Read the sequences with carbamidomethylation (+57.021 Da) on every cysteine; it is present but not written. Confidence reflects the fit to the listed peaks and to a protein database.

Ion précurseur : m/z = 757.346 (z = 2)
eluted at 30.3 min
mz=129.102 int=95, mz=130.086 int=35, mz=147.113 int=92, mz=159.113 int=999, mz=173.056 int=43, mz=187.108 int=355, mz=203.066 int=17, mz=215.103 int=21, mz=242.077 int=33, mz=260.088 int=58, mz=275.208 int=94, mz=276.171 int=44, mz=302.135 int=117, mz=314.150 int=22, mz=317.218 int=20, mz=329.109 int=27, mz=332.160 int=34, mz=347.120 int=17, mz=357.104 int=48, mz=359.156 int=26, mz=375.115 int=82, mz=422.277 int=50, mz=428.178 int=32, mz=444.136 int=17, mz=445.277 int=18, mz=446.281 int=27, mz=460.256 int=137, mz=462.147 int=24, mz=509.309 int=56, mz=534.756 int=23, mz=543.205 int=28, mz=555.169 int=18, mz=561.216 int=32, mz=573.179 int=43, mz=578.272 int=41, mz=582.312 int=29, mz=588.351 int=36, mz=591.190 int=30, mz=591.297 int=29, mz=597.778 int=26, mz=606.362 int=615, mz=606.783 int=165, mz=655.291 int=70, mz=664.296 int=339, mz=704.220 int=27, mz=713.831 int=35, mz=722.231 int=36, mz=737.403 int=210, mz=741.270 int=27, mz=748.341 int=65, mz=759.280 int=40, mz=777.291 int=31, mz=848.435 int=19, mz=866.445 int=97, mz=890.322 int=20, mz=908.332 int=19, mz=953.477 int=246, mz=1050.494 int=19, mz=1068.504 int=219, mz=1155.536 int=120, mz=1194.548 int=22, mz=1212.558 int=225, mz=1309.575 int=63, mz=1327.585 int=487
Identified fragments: y1-H2O = 129.10, y1-NH3 = 130.09, y1 = 147.11, a2 = 159.11, int DG = 173.06, b2 = 187.11, int SD = 203.07, int VD = 215.10, int DGS-H2O = 242.08, int DGS = 260.09, y2 = 275.21, int FK = 276.17, b3 = 302.14, int PSF-H2O = 314.15, int PSF = 332.16, int GSDS = 347.12, b4 = 359.16, int DGSD = 375.12, y3 = 422.28, b5-H2O = 428.18, int PSFK = 460.26, y4 = 509.31, y9(2+) = 534.76, b6-H2O = 543.21, b6 = 561.22, y10(2+) = 578.27, y5-H2O = 588.35, y11-H2O(2+) = 597.78, y5 = 606.36, y11(2+) = 606.78, y12-H2O(2+) = 655.29, y12(2+) = 664.30, y13(2+) = 713.83, y6 = 737.40, precursor-H2O(2+) = 748.34, b8-H2O = 759.28, b8 = 777.29, y7-H2O = 848.44, y7 = 866.45, b9-H2O = 890.32, b9 = 908.33, y8 = 953.48, y9-H2O = 1050.49, y9 = 1068.50, y10 = 1155.54, y11-H2O = 1194.55, y11 = 1212.56, y12-H2O = 1309.58, y12 = 1327.59
Putative IDs:
1. SVDGSDSEMPSFKK | 0.99
Monoisotopic mass: 1512.6766 Da; Cleavages seen: 13 of 13; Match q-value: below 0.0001; Residues the ladder does not order: none

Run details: Organisms in this study: Sulfurospirillum multivorans and Sulfurospirillum cavolei NBRC 109482. Sample conditions: material: cells; extract: crude extract, short SDS gel cleanup. Digestion of the proteins employed trypsin. Acquired on Orbitrap Fusion with HCD.